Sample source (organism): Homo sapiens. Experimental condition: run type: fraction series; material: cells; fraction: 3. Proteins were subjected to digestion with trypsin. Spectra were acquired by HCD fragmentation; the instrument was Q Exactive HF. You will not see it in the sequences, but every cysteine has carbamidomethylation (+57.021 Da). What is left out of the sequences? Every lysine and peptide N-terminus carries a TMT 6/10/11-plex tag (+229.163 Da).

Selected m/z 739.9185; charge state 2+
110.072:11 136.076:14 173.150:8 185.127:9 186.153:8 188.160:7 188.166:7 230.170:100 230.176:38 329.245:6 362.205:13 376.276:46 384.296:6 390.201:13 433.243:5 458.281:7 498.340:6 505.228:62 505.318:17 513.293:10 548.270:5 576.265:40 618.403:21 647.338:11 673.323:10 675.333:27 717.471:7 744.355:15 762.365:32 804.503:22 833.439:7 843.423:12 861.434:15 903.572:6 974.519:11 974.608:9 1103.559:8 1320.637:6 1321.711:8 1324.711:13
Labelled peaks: y1 = 376.276 | y2 = 505.318 | y3 = 618.403 | y4 = 717.471 | y5 = 804.503 | y6 = 903.572 | y7 = 974.608 | b1 = 390.201 | b2 = 505.228 | b3 = 576.265 | b4 = 675.333 | b5 = 762.365 | b6 = 861.434 | b7 = 974.519 | b8 = 1103.559 | b5-H2O = 744.355 | b6-H2O = 843.423 | a1 = 362.205 | a3 = 548.270 | a4 = 647.338 | a6 = 833.439 | cleaved tag = 230.170
Candidate: CDAVSVLEK
Reliability: 99%
Also possible: -
PTMs: only the fixed ones
Theoretical neutral mass: 1477.8216 Da
Error: +0.6 ppm
Cleavages seen: 8 of 8
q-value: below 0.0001
Residues whose order the peaks leave open: none